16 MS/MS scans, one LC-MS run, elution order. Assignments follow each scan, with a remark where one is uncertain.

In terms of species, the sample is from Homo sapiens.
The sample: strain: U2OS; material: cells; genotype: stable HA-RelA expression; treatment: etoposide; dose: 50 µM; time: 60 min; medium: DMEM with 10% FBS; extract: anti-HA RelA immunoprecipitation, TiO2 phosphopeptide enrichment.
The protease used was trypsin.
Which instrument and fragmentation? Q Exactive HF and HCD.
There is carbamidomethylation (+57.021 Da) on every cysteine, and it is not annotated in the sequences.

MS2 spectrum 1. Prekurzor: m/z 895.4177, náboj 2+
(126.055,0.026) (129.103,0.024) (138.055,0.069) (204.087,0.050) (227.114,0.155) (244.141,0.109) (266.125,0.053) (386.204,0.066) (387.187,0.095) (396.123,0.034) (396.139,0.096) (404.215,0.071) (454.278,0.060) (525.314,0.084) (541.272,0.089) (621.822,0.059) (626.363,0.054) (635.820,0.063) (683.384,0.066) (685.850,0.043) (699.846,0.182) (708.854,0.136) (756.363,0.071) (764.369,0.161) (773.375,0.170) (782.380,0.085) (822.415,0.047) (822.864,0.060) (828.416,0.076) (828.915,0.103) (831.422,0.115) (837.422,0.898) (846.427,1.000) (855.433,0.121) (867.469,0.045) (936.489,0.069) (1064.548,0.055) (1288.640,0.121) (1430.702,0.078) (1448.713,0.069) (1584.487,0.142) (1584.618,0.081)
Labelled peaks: 129.103 -> y1-H2O; 227.114 -> b2-NH3; 244.141 -> b2; 266.125 -> internal HQ; 386.204 -> y3-H2O; 387.187 -> y3-NH3; 404.215 -> y3; 454.278 -> b4; 525.314 -> b5; 541.272 -> y4; 626.363 -> b6; 683.384 -> b7; 708.854 -> b14-H3PO4++; 756.363 -> y6; 773.375 -> b15-H3PO4++; 846.427 -> parent-H3PO4++; 867.469 -> b9; 936.489 -> b10-H3PO4; 1064.548 -> b11-H3PO4; 1288.640 -> b13-H3PO4; 1448.713 -> y14-H3PO4
Top candidate: SRPLATGPSS[+79.9663]QSHQEK (fairly confident, 90%); else SRPLATGPS[+79.9663]SQSHQEK (doubtful, 5%)
The peaks do not settle the modification site.
Precursor error: +2.9 ppm; Bonds covered: 9 of 15; Source protein: BRCA1-A complex subunit RAP80 (UIMC1, Q96RL1); Protein's organism: Homo sapiens; Observed mass: 1788.821 Da

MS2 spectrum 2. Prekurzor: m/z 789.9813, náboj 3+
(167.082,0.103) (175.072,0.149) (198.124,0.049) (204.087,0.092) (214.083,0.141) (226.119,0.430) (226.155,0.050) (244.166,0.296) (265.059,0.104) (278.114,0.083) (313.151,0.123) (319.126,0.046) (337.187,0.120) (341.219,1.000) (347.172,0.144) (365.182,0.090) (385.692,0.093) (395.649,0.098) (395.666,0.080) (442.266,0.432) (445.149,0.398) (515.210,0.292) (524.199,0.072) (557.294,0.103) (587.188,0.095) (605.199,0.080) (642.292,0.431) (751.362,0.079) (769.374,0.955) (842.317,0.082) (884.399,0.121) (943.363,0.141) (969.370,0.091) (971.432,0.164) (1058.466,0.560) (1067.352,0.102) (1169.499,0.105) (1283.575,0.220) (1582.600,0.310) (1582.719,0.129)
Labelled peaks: 175.072 -> b2; 198.124 -> internal PQ-CO; 214.083 -> b3-H2O; 226.119 -> internal PQ; 226.155 -> y2-H2O; 244.166 -> y2; 265.059 -> internal PS[+79.9663]; 313.151 -> internal PQS; 319.126 -> b4; 341.219 -> y3; 442.266 -> y4; 515.210 -> internal PQSSD; 557.294 -> y5; 605.199 -> b7-H2O; 642.292 -> y12++; 751.362 -> y7-H2O; 769.374 -> y7; 884.399 -> y8; 971.432 -> y9; 1058.466 -> y10; 1067.352 -> b11-H2O; 1169.499 -> y11-NH3; 1283.575 -> y12
Top candidate: SSGSSGCPS[+79.9663]PTPQSSDPDDTPPK (leaning, 75%); else SSGSS[+79.9663]GCPSPTPQSSDPDDTPPK (doubtful, 15%)
The peaks do not settle the modification site.
Source protein: Chromobox protein homolog 6 (CBX6, O95503); Protein's organism: Homo sapiens; Observed mass: 2366.922 Da

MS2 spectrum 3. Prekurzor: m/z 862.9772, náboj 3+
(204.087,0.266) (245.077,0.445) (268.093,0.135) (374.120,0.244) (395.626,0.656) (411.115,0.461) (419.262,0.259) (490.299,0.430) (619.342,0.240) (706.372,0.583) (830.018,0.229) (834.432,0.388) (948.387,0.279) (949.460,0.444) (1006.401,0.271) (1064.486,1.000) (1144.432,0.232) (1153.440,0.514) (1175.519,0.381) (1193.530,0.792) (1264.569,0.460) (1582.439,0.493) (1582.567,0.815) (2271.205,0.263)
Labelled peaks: 245.077 -> internal ED; 374.120 -> internal EDE; 419.262 -> y4; 490.299 -> y5; 619.342 -> y6; 706.372 -> y7; 834.432 -> y8; 948.387 -> y17++; 949.460 -> y9; 1064.486 -> y10; 1175.519 -> y11-H2O; 1193.530 -> y11; 1264.569 -> y12
Top candidate: LS[+79.9663]S[+79.9663]EDEEEDEAEDDQSEASGKK (fairly confident, 90%)
Precursor error: +1.6 ppm; Bonds covered: 10 of 21; Source protein: Neuroguidin (NGDN, Q8NEJ9); Protein's organism: Homo sapiens; Observed mass: 2585.910 Da

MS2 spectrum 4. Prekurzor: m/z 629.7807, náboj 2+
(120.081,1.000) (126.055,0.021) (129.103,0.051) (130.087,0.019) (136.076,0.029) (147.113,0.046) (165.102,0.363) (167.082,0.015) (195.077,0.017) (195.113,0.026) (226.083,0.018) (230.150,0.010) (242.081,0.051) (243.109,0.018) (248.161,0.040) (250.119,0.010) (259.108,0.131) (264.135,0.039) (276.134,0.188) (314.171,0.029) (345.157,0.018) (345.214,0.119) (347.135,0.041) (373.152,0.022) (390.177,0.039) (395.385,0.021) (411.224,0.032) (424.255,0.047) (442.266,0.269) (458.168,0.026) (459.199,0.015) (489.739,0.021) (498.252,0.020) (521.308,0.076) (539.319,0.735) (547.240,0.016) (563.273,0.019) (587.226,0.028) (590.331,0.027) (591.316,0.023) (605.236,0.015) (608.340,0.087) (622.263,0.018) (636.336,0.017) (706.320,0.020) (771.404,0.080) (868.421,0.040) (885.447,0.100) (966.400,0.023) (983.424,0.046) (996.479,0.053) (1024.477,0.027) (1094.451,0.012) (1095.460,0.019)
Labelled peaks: 120.081 -> imm(F); 129.103 -> y1-H2O; 130.087 -> y1-NH3; 136.076 -> imm(Y); 147.113 -> y1; 195.113 -> internal PP; 230.150 -> y2-H2O; 243.109 -> internal QN; 248.161 -> y2; 259.108 -> b2-NH3; 276.134 -> b2; 345.214 -> y3; 373.152 -> b3-NH3; 390.177 -> b3; 424.255 -> y4-H2O; 442.266 -> y4; 521.308 -> y5-H2O; 539.319 -> y5; 547.240 -> y9-H2O++; 608.340 -> y6-H3PO4; 622.263 -> b5-H3PO4; 706.320 -> y6; 771.404 -> y7-H3PO4; 885.447 -> y8-H3PO4; 966.400 -> y8-NH3; 983.424 -> y8
Top candidate: FQNYS[+79.9663]PPPTK (confident, 99%)
Precursor error: +3.0 ppm; Bonds covered: 8 of 9; Source protein: E3 ubiquitin-protein ligase SH3RF2 (SH3RF2, Q8TEC5); Protein's organism: Homo sapiens; Observed mass: 1257.547 Da

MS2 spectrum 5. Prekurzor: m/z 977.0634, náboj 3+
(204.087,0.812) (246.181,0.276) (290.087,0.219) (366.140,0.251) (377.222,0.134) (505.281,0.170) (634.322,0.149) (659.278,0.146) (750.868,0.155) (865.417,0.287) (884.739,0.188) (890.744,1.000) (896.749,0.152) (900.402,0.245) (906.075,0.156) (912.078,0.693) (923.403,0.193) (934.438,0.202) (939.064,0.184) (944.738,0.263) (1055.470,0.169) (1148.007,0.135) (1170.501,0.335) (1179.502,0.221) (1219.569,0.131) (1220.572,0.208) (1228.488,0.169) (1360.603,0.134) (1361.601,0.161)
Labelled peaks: 246.181 -> y2; 377.222 -> y3; 505.281 -> y4; 634.322 -> y5; 659.278 -> b11++; 865.417 -> b7; 900.402 -> y15-H3PO4++; 934.438 -> b8-H3PO4; 1055.470 -> y8; 1170.501 -> y9; 1219.569 -> b11-H3PO4
Top candidate: LLDDRHDS[+79.9663]GLDS[+79.9663]M[+15.9949]KDEEYEQMVK (fairly confident, 90%)
Precursor error: +3.0 ppm; Bonds covered: 8 of 22; Source protein: NF-kappa-B inhibitor alpha (NFKBIA, P25963); Protein's organism: Homo sapiens; Observed mass: 2928.168 Da

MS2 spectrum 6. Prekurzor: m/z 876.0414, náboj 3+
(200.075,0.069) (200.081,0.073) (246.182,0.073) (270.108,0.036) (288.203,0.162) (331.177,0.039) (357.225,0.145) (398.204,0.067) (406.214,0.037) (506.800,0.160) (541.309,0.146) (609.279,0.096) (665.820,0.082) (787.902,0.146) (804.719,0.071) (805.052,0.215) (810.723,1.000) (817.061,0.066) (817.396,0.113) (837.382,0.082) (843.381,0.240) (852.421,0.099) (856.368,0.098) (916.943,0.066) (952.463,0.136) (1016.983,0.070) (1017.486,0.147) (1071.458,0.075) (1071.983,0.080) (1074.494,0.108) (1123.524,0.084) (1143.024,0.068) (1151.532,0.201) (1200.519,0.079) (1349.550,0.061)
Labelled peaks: 270.108 -> internal GPD; 288.203 -> y2; 357.225 -> y3-H3PO4; 398.204 -> b4; 406.214 -> y6++; 506.800 -> y9-H3PO4++; 843.381 -> parent-H3PO4+++; 856.368 -> b8; 1071.458 -> b10; 1200.519 -> y21-H3PO4++; 1349.550 -> b12
Top candidate: KGPDEAEESQYDS[+79.9663]GIESLRS[+79.9663]LR (doubtful, 35%); else KGPDEAEESQYDS[+79.9663]GIES[+79.9663]LRSLR (doubtful, 35%); else KGPDEAEESQYDSGIES[+79.9663]LRS[+79.9663]LR (doubtful, 5%)
The peaks do not settle the modification site.
Observed mass: 2625.102 Da

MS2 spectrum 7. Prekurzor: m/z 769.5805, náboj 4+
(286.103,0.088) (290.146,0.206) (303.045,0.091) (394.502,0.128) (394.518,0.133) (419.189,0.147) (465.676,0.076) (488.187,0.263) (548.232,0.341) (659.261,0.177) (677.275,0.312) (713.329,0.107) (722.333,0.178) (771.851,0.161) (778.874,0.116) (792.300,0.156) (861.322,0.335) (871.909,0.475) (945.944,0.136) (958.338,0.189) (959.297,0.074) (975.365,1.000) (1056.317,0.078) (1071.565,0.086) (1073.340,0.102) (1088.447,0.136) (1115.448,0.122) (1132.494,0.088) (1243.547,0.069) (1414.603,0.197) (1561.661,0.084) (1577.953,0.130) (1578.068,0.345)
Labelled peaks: 290.146 -> y2; 419.189 -> y3; 488.187 -> y8-H3PO4++; 548.232 -> y4; 659.261 -> y5-H2O; 677.275 -> y5; 713.329 -> b13-H2O++; 722.333 -> b13++; 778.874 -> b14++; 792.300 -> y6; 861.322 -> y7-H3PO4; 871.909 -> b16++; 959.297 -> y7; 975.365 -> y16++; 1056.317 -> y8-NH3; 1073.340 -> y8; 1088.447 -> y9-H3PO4
Top candidate: TVKPVENKDDDDSIADFLNS[+79.9663]DEEEDR (fairly confident, 90%)
Precursor error: +1.7 ppm; Bonds covered: 11 of 25; Source protein: Zinc finger HIT domain-containing protein 3 (ZNHIT3, Q15649); Protein's organism: Homo sapiens; Observed mass: 3074.293 Da

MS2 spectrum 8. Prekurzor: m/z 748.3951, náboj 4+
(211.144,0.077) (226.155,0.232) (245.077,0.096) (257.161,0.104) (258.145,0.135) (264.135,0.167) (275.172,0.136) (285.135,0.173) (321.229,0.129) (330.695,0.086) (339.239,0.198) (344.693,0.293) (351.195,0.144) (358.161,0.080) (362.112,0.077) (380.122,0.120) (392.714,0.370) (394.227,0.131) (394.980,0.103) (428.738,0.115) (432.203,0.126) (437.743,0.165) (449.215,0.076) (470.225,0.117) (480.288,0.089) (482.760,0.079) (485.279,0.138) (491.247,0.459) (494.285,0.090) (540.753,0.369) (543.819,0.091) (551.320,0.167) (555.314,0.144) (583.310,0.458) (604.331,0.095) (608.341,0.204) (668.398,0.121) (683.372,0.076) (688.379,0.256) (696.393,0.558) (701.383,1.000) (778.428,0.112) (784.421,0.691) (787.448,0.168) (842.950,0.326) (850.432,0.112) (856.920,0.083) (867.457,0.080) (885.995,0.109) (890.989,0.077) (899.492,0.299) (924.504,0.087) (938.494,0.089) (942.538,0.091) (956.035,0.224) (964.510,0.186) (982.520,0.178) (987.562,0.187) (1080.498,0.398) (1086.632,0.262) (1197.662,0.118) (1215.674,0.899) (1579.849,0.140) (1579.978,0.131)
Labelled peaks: 211.144 -> internal PL; 226.155 -> b2; 245.077 -> internal DE; 257.161 -> y2-H2O; 258.145 -> y2-NH3; 275.172 -> y2; 321.229 -> b3-H2O; 339.239 -> b3; 344.693 -> b6++; 351.195 -> y6++; 358.161 -> internal DEI; 362.112 -> internal PTT[+79.9663]-H2O; 380.122 -> internal PTT[+79.9663]; 392.714 -> y7-H3PO4++; 394.227 -> b7++; 428.738 -> b8-H2O++; 437.743 -> b8++; 449.215 -> internal PDHV; 470.225 -> internal EPKD; 485.279 -> b9-H2O++; 491.247 -> y4; 494.285 -> b9++; 540.753 -> y9++; 543.819 -> b10++; 551.320 -> b5; 583.310 -> internal PKDEI; 604.331 -> y5; 608.341 -> b11++; 683.372 -> y6-H2O; 688.379 -> b6; 696.393 -> internal PKDEIL; 701.383 -> y6; 778.428 -> b14++; 784.421 -> y7-H3PO4; 787.448 -> b7; 842.950 -> b15++; 899.492 -> b16++; 956.035 -> b17++; 982.520 -> y9-H3PO4; 987.562 -> b9; 1080.498 -> y9; 1086.632 -> b10; 1197.662 -> b11-H2O; 1215.674 -> b11
Top candidate: KPLPDHVSIVEPKDEILPTT[+79.9663]PISEQK (confident, 98%)
Precursor error: +3.3 ppm; Bonds covered: 17 of 25; Source protein: Small ribosomal subunit protein uS3 (RPS3, P23396); Protein's organism: Homo sapiens; Observed mass: 2989.551 Da

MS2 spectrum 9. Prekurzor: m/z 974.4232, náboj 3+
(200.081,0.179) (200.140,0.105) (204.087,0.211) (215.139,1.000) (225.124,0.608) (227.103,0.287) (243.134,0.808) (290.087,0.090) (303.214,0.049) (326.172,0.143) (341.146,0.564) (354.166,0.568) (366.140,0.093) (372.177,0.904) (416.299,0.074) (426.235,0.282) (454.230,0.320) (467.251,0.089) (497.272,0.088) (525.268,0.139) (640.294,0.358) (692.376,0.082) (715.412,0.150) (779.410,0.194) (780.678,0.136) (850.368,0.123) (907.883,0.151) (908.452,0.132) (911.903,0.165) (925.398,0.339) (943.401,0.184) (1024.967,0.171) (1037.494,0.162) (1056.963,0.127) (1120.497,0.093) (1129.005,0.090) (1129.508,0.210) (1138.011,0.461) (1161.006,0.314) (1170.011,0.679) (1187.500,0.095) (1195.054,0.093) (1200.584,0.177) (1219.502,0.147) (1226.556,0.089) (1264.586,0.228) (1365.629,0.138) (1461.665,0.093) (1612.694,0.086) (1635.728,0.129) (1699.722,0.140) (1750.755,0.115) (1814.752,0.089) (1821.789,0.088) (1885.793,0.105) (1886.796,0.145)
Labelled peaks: 200.140 -> y3-NH3++; 215.139 -> a2; 225.124 -> b2-H2O; 227.103 -> internal PE; 243.134 -> b2; 303.214 -> y2; 341.146 -> internal PEN; 354.166 -> b3-H2O; 372.177 -> b3; 416.299 -> y3; 454.230 -> internal LPEN; 467.251 -> b4-H2O; 525.268 -> internal PENIA; 640.294 -> internal PENIAD; 692.376 -> y5; 715.412 -> y6-CH4SO; 779.410 -> y6; 850.368 -> y15-H3PO4++; 907.883 -> y16-H3PO4++; 908.452 -> y7; 943.401 -> y17-H3PO4++; 1037.494 -> y8; 1056.963 -> y19-H3PO4++; 1170.011 -> y21-H3PO4++; 1226.556 -> y22-H3PO4++; 1264.586 -> y11-H3PO4; 1365.629 -> y12-H3PO4; 1612.694 -> y14-H3PO4; 1699.722 -> y15-H3PO4; 1814.752 -> y16-H3PO4; 1885.793 -> y17-H3PO4; 1886.796 -> y17-H3PO4 M+1
Top candidate: ELELPENIADSSCTGS[+79.9663]TEESEM[+15.9949]LKR (leaning, 65%); else ELELPENIADSSCTGST[+79.9663]EESEM[+15.9949]LKR (doubtful, 30%)
The peaks do not settle the modification site.
Source protein: Mitogen-activated protein kinase kinase kinase 8 (MAP3K8, P41279); Protein's organism: Homo sapiens; Observed mass: 2920.248 Da

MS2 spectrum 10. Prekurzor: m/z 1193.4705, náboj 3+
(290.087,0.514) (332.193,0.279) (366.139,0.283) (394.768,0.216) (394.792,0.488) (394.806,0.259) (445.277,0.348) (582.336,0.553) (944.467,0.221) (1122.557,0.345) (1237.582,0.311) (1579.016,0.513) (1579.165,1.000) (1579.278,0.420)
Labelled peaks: 332.193 -> y3; 445.277 -> y4; 582.336 -> y5; 1122.557 -> y9; 1237.582 -> y10
Top candidate: FTSQDS[+79.9663]PDGQYENSEGGWM[+15.9949]EDYDYVHLQGK (doubtful, 35%); else FTSQDSPDGQYENS[+79.9663]EGGWM[+15.9949]EDYDYVHLQGK (doubtful, 10%); else FTS[+79.9663]QDSPDGQYENSEGGWM[+15.9949]EDYDYVHLQGK (doubtful, 10%)
The peaks do not settle the modification site.
Observed mass: 3577.390 Da

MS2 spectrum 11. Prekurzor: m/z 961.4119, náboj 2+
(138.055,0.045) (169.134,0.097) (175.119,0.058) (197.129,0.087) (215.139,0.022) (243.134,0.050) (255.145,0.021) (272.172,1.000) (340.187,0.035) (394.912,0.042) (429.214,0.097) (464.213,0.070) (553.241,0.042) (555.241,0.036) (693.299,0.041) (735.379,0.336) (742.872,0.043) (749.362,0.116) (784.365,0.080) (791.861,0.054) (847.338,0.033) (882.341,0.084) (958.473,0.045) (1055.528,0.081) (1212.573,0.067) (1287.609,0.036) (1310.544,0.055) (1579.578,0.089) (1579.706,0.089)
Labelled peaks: 169.134 -> internal PV-CO; 175.119 -> y1; 197.129 -> internal PV; 215.139 -> a2; 243.134 -> b2; 255.145 -> y2-NH3; 272.172 -> y2; 340.187 -> b3; 464.213 -> internal PPPGD; 693.299 -> y13-H3PO4++; 735.379 -> y7; 958.473 -> y10-H3PO4; 1055.528 -> y11-H3PO4
Top candidate: LEPVYS[+79.9663]PPGS[+79.9663]PPPGDPR (fairly confident, 95%)
Precursor error: +1.7 ppm; Bonds covered: 5 of 16; Source protein: Ribosomal protein S6 kinase alpha-4 (RPS6KA4, O75676); Protein's organism: Homo sapiens; Observed mass: 1920.809 Da

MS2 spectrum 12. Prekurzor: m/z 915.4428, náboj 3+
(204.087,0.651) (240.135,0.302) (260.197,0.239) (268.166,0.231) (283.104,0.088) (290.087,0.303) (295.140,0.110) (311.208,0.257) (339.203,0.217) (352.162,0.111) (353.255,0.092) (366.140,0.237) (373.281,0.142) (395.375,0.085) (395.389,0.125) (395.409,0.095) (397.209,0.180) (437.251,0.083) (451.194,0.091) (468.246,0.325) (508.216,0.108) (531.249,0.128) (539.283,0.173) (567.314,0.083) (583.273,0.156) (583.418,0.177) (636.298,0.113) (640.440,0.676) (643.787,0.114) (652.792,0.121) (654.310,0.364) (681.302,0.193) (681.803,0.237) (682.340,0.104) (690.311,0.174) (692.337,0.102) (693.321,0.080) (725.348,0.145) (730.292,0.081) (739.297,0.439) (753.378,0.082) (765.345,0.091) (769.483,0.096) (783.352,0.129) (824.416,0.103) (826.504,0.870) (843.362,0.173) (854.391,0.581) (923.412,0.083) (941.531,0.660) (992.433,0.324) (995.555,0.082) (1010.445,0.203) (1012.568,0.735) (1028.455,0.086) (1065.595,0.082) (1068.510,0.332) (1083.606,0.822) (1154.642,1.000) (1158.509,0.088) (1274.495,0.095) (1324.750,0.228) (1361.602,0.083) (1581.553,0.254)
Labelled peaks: 240.135 -> b3; 260.197 -> y2; 268.166 -> internal PAV; 311.208 -> a4; 339.203 -> b4; 373.281 -> y3; 397.209 -> internal PAVE; 468.246 -> b5; 539.283 -> b6; 583.273 -> internal PAVEAD; 583.418 -> y5; 636.298 -> b7-H2O; 640.440 -> y6; 654.310 -> b7; 725.348 -> b8; 769.483 -> y7; 826.504 -> y8; 854.391 -> b9; 923.412 -> b10-H2O; 941.531 -> y9; 1010.445 -> b11-H2O; 1012.568 -> y10; 1028.455 -> b11; 1065.595 -> y11-H2O; 1083.606 -> y11; 1154.642 -> y12; 1274.495 -> b13-H2O; 1324.750 -> y14
Top candidate: APAVEADAESSPS[+79.9663]QGLAAADGEGPLLLK (tentative, 55%); else APAVEADAESS[+79.9663]PSQGLAAADGEGPLLLK (doubtful, 35%); else APAVEADAES[+79.9663]SPSQGLAAADGEGPLLLK (doubtful, 5%)
The peaks do not settle the modification site.
Source protein: DDB1- and CUL4-associated factor 12-like protein 1 (DCAF12L1, Q5VU92); Protein's organism: Homo sapiens; Observed mass: 2743.307 Da

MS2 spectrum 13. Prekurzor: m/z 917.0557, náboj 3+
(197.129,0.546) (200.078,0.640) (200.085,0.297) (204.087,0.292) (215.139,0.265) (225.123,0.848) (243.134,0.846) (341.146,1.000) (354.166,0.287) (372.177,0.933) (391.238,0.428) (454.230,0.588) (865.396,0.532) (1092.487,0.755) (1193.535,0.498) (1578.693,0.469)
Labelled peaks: 215.139 -> a2; 225.123 -> b2-H2O; 243.134 -> b2; 341.146 -> internal PEN; 354.166 -> b3-H2O; 372.177 -> b3; 391.238 -> y3; 454.230 -> internal LPEN; 865.396 -> y7; 1092.487 -> y10-H3PO4; 1193.535 -> y11-H3PO4
Top candidate: ELELPENIADSSCTGS[+79.9663]TEESEMLK (leaning, 65%); else ELELPENIADSSCTGST[+79.9663]EESEMLK (doubtful, 20%); else ELELPENIADSSCTGSTEES[+79.9663]EMLK (doubtful, 5%)
The peaks do not settle the modification site.
Source protein: Mitogen-activated protein kinase kinase kinase 8 (MAP3K8, P41279); Protein's organism: Homo sapiens; Observed mass: 2748.145 Da

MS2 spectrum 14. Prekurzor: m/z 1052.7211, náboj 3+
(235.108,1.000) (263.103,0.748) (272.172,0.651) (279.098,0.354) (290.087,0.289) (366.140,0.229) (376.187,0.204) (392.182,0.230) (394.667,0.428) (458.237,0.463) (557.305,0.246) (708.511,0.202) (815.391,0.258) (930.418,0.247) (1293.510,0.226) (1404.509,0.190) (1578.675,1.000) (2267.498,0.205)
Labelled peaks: 235.108 -> a2; 263.103 -> b2; 272.172 -> y2; 279.098 -> internal DY; 376.187 -> b3; 458.237 -> y4; 557.305 -> y5; 815.391 -> y7; 930.418 -> y8
Top candidate: DFLSGPDYDHVTGS[+79.9663]DS[+79.9663]EDEDEEVGEPR (doubtful, 20%); else DFLS[+79.9663]GPDYDHVTGSDS[+79.9663]EDEDEEVGEPR (doubtful, 10%); else DFLSGPDYDHVT[+79.9663]GSDS[+79.9663]EDEDEEVGEPR (doubtful, 10%); else DFLSGPDY[+79.9663]DHVTGSDS[+79.9663]EDEDEEVGEPR (doubtful, 10%)
The peaks do not settle the modification site.
Observed mass: 3155.141 Da

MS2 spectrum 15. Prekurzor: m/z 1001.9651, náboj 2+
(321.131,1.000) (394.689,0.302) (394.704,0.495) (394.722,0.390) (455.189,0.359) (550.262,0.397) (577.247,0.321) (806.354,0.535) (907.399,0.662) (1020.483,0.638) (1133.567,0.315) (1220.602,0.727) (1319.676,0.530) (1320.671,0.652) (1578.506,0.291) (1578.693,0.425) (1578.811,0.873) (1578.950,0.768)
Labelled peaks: 577.247 -> y5; 806.354 -> y8; 907.399 -> y9; 1020.483 -> y10; 1133.567 -> y11; 1220.602 -> y12; 1319.676 -> y13; 1320.671 -> y13 M+1
Top candidate: STS[+79.9663]QSIVSLLTGTAGEDEK (doubtful, 30%); else STSQS[+79.9663]IVSLLTGTAGEDEK (doubtful, 30%); else S[+79.9663]TSQSIVSLLTGTAGEDEK (doubtful, 20%); else ST[+79.9663]SQSIVSLLTGTAGEDEK (doubtful, 10%)
The peaks do not settle the modification site.
Source protein: Ubiquitin carboxyl-terminal hydrolase 43 (USP43, Q70EL4); Protein's organism: Homo sapiens; Observed mass: 2001.916 Da

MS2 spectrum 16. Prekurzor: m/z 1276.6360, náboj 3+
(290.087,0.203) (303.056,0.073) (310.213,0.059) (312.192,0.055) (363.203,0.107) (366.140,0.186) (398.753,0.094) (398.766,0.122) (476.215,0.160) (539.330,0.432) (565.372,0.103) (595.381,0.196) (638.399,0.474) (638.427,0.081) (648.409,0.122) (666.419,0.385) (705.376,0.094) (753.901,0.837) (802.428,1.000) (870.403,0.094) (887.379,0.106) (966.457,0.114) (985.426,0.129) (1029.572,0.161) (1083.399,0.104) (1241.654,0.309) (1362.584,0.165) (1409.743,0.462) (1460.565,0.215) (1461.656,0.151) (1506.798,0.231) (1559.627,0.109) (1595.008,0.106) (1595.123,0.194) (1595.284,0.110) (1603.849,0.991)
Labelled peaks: 310.213 -> internal PLV; 312.192 -> b3; 363.203 -> internal APPP; 539.330 -> y5; 565.372 -> internal PLVLAA; 595.381 -> b6; 638.399 -> y6; 638.427 -> a7; 648.409 -> b7-H2O; 666.419 -> b7; 705.376 -> y13++; 753.901 -> y14++; 802.428 -> y15++; 1029.572 -> y9; 1241.654 -> y11; 1409.743 -> y13; 1506.798 -> y14; 1603.849 -> y15
Top candidate: TPLVLAAPPPDS[+79.9663]PPAEDVYDVPPPAPDLYDVPPGLR (fairly confident, 85%); else TPLVLAAPPPDSPPAEDVY[+79.9663]DVPPPAPDLYDVPPGLR (doubtful, 5%)
The peaks do not settle the modification site.
Precursor error: +3.0 ppm; Bonds covered: 10 of 35; Source protein: Breast cancer anti-estrogen resistance protein 1 (BCAR1, P56945); Protein's organism: Homo sapiens; Observed mass: 3826.886 Da